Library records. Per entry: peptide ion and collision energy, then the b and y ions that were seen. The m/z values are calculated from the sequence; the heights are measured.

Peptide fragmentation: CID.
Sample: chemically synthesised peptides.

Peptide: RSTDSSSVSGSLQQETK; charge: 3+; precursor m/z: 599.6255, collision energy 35
	[230.611,2] "b4 2+"
	[244.140,4] "b2"
	[248.160,20] "y2"
	[317.164,4] "y5 2+"
	[345.188,4] "b3"
	[361.159,2] "b7 2+"
	[373.706,10] "y6 2+"
	[377.203,18] "y3"
	[410.693,27] "b8 2+"
	[417.222,8] "y7 2+"
	[445.733,33] "y8 2+"
	[454.209,80] "b9 2+"
	[460.215,8] "b4"
	[482.720,8] "b10 2+"
	[489.249,59] "y9 2+"
	[505.262,51] "y4"
	[526.236,39] "b11 2+"
	[538.783,8] "y10 2+"
	[547.247,12] "b5"
	[582.778,75] "b12 2+"
	[625.815,2] "y12 2+"
	[633.320,75] "y5"
	[634.279,29] "b6"
	[646.807,69] "b13 2+"
	[669.331,4] "y13 2+"
	[710.837,24] "b14 2+"
	[721.311,35] "b7"
	[726.844,4] "y14 2+"
	[746.404,27] "y6"
	[775.358,78] "b15 2+"
	[777.368,2] "y15 2+"
	[820.380,55] "b8"
	[820.884,18] "y16 2+"
	[825.882,100] "b16 2+"
	[833.436,29] "y7"
	[890.458,55] "y8"
	[907.412,16] "b9"
	[964.433,4] "b10"
	[977.490,43] "y9"
	[1051.465,12] "b11"
	[1164.549,2] "b12"

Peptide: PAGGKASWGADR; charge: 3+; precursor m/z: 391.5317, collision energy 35
	[169.097,10] "b2"
	[175.119,10] "y1"
	[209.606,1] "y4 2+"
	[226.119,1] "b3"
	[241.640,1] "b6 2+"
	[283.140,1] "b4"
	[285.156,3] "b7 2+"
	[290.146,3] "y2"
	[302.646,3] "y5 2+"
	[346.162,1] "y6 2+"
	[361.183,7] "y3"
	[378.195,5] "b8 2+"
	[381.680,1] "y7 2+"
	[411.235,3] "b5"
	[418.204,35] "y4"
	[445.728,4] "y8 2+"
	[474.238,5] "y9 2+"
	[482.272,4] "b6"
	[499.738,16] "b11 2+"
	[502.749,95] "y10 2+"
	[538.268,100] "y11 2+"
	[569.304,2] "b7"
	[604.284,10] "y5"
	[691.316,9] "y6"
	[762.353,9] "y7"

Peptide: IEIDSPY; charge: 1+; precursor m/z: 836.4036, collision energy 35
	[243.134,3] "b2"
	[279.134,26] "y2"
	[356.218,7] "b3"
	[366.166,16] "y3"
	[471.245,4] "b4"
	[481.193,7] "y4"
	[558.277,100] "b5"
	[594.277,16] "y5"
	[655.330,8] "b6"
	[723.320,3] "y6"

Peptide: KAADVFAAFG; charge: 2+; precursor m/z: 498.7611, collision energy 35
	[223.108,15] "y2"
	[294.145,2] "y3"
	[365.182,3] "y4"
	[386.203,1] "b4"
	[387.711,8] "b8 2+"
	[461.245,100] "b9 2+"
	[485.272,8] "b5"
	[512.250,6] "y5"
	[632.340,5] "b6"
	[703.377,6] "b7"
	[774.414,45] "b8"

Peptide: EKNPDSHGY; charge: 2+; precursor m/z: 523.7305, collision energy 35
	[182.081,10] "y1"
	[239.103,19] "y2"
	[258.145,10] "b2"
	[292.637,2] "b5 2+"
	[336.153,6] "b6 2+"
	[338.140,6] "y6 2+"
	[372.188,32] "b3"
	[376.162,4] "y3"
	[395.162,18] "y7 2+"
	[404.683,7] "b7 2+"
	[433.194,89] "b8 2+"
	[459.209,27] "y8 2+"
	[463.194,36] "y4"
	[469.241,1] "b4"
	[578.221,6] "y5"
	[584.267,18] "b5"
	[675.273,100] "y6"
	[789.316,81] "y7"
	[808.358,12] "b7"
	[865.380,13] "b8"
	[917.411,14] "y8"

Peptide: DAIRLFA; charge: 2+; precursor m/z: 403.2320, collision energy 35
	[187.071,38] "b2"
	[237.123,22] "y2"
	[300.155,25] "b3"
	[310.200,4] "y5 2+"
	[345.719,3] "y6 2+"
	[350.207,18] "y3"
	[358.708,98] "b6 2+"
	[456.257,14] "b4"
	[506.309,63] "y4"
	[569.341,31] "b5"
	[619.393,100] "y5"
	[716.409,61] "b6"

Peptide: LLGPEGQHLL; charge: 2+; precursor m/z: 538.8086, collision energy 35
	[227.175,20] "b2"
	[245.186,4] "y2"
	[284.197,9] "b3"
	[382.245,6] "y3"
	[397.214,10] "y7 2+"
	[416.719,12] "b8 2+"
	[425.725,100] "y8 2+"
	[473.261,35] "b9 2+"
	[482.267,27] "y9 2+"
	[510.292,10] "b5"
	[567.314,13] "b6"
	[695.372,2] "b7"
	[696.367,2] "y6"
	[793.420,18] "y7"
	[832.431,11] "b8"
	[850.442,95] "y8"
	[945.515,3] "b9"
	[963.526,1] "y9"

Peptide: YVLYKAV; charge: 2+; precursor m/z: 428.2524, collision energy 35
	[263.139,43] "b2"
	[317.218,2] "y3"
	[369.713,2] "b6 2+"
	[376.223,6] "b3"
	[480.282,12] "y4"
	[593.366,100] "y5"
	[692.434,2] "y6"
	[738.419,3] "b6"

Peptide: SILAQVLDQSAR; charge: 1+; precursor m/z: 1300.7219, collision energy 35
	[461.247,100] "y4"
	[513.303,3] "b5"
	[576.274,8] "y5"
	[612.372,6] "b6"
	[689.358,4] "y6"
	[725.456,4] "b7"
	[788.426,4] "y7"
	[840.483,4] "b8"
	[916.485,2] "y8"
	[968.541,3] "b9"
	[987.522,8] "y9"
	[1055.573,5] "b10"
	[1100.606,6] "y10"
	[1213.690,3] "y11"

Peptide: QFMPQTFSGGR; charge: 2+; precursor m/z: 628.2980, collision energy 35
	[232.140,2] "y2"
	[276.134,24] "b2"
	[289.162,7] "y3"
	[376.194,40] "y4"
	[407.175,29] "b3"
	[425.214,100] "y8 2+"
	[490.735,15] "y9 2+"
	[504.228,8] "b4"
	[523.262,14] "y5"
	[624.310,7] "y6"
	[733.334,2] "b6"
	[752.369,12] "y7"
	[849.421,96] "y8"
	[880.402,4] "b7"
	[967.434,1] "b8"
	[980.462,36] "y9"
	[1024.456,1] "b9"

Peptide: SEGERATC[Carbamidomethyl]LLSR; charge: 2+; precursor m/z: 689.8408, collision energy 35
	[262.151,3] "y2"
	[274.103,2] "b3"
	[375.235,5] "y3"
	[403.146,1] "b4"
	[446.185,2] "b8 2+"
	[488.319,22] "y4"
	[553.293,1] "y9 2+"
	[559.247,9] "b5"
	[581.803,100] "y10 2+"
	[602.785,2] "b11 2+"
	[630.284,1] "b6"
	[646.325,3] "y11 2+"
	[648.350,8] "y5"
	[731.332,4] "b7"
	[749.397,11] "y6"
	[820.435,22] "y7"
	[891.362,3] "b8"
	[976.536,3] "y8"
	[1004.447,9] "b9"
	[1117.531,12] "b10"
	[1204.563,8] "b11"

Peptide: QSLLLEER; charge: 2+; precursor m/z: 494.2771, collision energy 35
	[175.119,4] "y1"
	[216.098,5] "b2"
	[304.162,34] "y2"
	[329.182,7] "b3"
	[330.190,3] "y5 2+"
	[386.732,6] "y6 2+"
	[433.204,99] "y3"
	[442.266,7] "b4"
	[546.288,100] "y4"
	[555.350,2] "b5"
	[659.372,26] "y5"
	[684.393,3] "b6"
	[772.456,14] "y6"
	[859.488,2] "y7"

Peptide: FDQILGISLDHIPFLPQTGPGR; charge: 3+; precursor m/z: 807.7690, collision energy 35
	[263.103,1] "b2"
	[356.690,13] "y7 2+"
	[386.215,3] "y4"
	[391.161,7] "b3"
	[413.233,3] "y8 2+"
	[487.262,5] "y5"
	[504.245,7] "b4"
	[535.293,15] "y10 2+"
	[591.835,2] "y11 2+"
	[615.321,2] "y6"
	[617.329,14] "b5"
	[620.322,6] "b11 2+"
	[660.365,3] "y12 2+"
	[674.351,3] "b6"
	[676.864,6] "b12 2+"
	[712.374,48] "y7"
	[717.878,3] "y13 2+"
	[725.390,4] "b13 2+"
	[774.420,5] "y14 2+"
	[787.435,9] "b7"
	[798.925,3] "b14 2+"
	[817.936,18] "y15 2+"
	[825.458,5] "y8"
	[855.467,35] "b15 2+"
	[874.467,16] "b8"
	[902.989,100] "y17 2+"
	[903.993,18] "b16 2+"
	[959.531,61] "y18 2+"
	[968.022,3] "b17 2+"
	[972.526,3] "y9"
	[1016.073,21] "y19 2+"
	[1018.546,5] "b18 2+"
	[1069.579,33] "y10"
	[1080.102,9] "y20 2+"
	[1137.616,4] "y21 2+"
	[1239.637,3] "b11"
	[1352.721,11] "b12"
	[1596.842,1] "b14"
	[1709.926,5] "b15"

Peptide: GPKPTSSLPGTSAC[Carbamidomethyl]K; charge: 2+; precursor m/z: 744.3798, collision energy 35
	[283.176,11] "b3"
	[307.143,3] "y2"
	[378.181,2] "y3"
	[380.229,1] "b4"
	[465.213,4] "y4"
	[481.277,1] "b5"
	[566.260,2] "y5"
	[568.309,4] "b6"
	[603.295,3] "y12 2+"
	[623.282,3] "y6"
	[655.341,7] "b7"
	[667.343,64] "y13 2+"
	[671.327,2] "b14 2+"
	[715.869,2] "y14 2+"
	[720.334,55] "y7"
	[768.425,33] "b8"
	[833.419,7] "y8"
	[920.451,6] "y9"
	[922.499,1] "b10"
	[1007.483,6] "y10"
	[1023.547,4] "b11"
	[1108.530,4] "y11"
	[1110.579,2] "b12"
	[1181.616,4] "b13"
	[1205.583,100] "y12"
	[1333.678,2] "y13"
	[1341.647,2] "b14"